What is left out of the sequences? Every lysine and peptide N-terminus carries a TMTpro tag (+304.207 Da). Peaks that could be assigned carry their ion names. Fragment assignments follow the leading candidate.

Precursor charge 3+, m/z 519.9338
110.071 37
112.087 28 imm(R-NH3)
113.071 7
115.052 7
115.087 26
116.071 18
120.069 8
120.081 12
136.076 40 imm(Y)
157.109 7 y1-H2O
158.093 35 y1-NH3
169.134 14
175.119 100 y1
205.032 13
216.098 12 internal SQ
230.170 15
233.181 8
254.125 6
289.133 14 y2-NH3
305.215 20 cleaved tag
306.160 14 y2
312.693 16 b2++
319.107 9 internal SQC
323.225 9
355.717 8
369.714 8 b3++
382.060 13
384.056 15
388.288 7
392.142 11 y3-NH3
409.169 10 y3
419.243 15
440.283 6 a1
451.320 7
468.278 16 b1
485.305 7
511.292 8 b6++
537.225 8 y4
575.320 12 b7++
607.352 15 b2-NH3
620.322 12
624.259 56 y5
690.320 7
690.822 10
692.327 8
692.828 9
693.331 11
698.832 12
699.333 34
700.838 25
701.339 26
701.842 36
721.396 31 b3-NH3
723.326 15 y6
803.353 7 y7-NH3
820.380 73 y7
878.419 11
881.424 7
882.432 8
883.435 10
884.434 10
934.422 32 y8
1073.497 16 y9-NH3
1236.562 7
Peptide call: YRNPVSQCMR (confidence 99%)
Modifications: only the fixed ones
Matched intensity: 56%
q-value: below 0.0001
Taxon: Homo sapiens
Neutral mass: 1556.780 Da
Order not fixed by the main ion series: none

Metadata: Sample origin: Homo sapiens. Recorded for this sample: strain: LNCaP; material: nuclear lysate. Proteolysis was carried out with trypsin. Instrument = Orbitrap Exploris 480; fragmentation = HCD.